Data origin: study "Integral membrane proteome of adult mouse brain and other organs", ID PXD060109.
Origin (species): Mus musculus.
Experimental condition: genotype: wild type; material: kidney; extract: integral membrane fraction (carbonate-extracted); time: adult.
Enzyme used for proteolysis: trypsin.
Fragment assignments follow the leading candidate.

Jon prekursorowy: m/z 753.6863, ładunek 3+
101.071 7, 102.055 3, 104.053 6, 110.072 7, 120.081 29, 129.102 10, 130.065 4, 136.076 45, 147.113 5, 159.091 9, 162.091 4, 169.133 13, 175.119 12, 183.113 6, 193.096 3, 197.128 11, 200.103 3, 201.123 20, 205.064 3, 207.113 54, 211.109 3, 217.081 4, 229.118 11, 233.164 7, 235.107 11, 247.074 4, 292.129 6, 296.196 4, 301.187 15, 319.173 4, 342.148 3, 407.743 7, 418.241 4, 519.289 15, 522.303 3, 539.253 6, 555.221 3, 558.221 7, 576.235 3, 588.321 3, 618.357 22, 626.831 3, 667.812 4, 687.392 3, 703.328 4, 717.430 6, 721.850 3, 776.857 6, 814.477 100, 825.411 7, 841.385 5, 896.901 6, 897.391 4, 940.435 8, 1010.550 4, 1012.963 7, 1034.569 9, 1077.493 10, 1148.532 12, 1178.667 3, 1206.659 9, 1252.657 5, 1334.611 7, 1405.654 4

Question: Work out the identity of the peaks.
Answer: 175.119 -> y1, 319.173 -> y3, 418.241 -> y4, 519.289 -> y5, 618.357 -> y6, 717.430 -> y7, 814.477 -> y8, 407.743 -> y8++, 1034.569 -> y10, 229.118 -> b2, 576.235 -> b5, 211.109 -> b2-H2O, 342.148 -> b3-H2O, 558.221 -> b5-H2O, 102.055 -> a1, 201.123 -> a2, 169.133 -> internal PV-CO, 197.128 -> internal PV, 205.064 -> internal M(+15.99)G, 217.081 -> internal DT, 247.074 -> internal MD, 296.196 -> internal PVV, 101.071 -> immonium Q, 104.053 -> immonium M, 136.076 -> immonium Y, 159.091 -> immonium W

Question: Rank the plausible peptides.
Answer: EVMDTWTSQM(+15.99)GYPVVTVSGR
How sure: 99%
Runners-up: -

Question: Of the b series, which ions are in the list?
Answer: b2 and b5.

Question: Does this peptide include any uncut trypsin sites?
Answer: No, none.

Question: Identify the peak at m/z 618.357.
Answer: The peak at m/z 618.357 is assigned to y6, which represents the last 6 residues (VTVSGR), charge 1+.